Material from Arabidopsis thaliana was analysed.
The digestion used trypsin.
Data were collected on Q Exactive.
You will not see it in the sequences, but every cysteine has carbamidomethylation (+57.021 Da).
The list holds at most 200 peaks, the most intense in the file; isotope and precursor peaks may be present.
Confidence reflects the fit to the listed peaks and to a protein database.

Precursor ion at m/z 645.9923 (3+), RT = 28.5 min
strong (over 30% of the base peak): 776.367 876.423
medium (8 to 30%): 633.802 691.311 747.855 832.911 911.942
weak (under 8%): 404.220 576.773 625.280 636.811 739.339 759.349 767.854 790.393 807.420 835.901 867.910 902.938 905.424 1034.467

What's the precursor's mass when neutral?
Evaluating 3 × (m/z − 1.00728) gives 1934.955 Da.

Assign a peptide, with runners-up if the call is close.
LASIGLDNTEDNRQAYR (99%)

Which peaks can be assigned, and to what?
y6^2: 404.220
y9^2: 576.773
y10-17^2: 625.280
y10^2: 633.802
y11^2: 691.311
y12-17^2: 739.339
y12^2: 747.855
y13-17^2: 767.854
y13^2: 776.367
y6-17: 790.393
y6: 807.420
y14^2: 832.911
y15-17^2: 867.910
y15^2: 876.423
y16-18^2: 902.938
y7-17: 905.424
y16^2: 911.942
y8-17: 1034.467

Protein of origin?
Fructose-bisphosphate aldolase 3, chloroplastic (FBA3, Q9ZU52), residues 76 to 92; it is shared, with other genes numbering 1.

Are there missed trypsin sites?
1 altogether: after R13.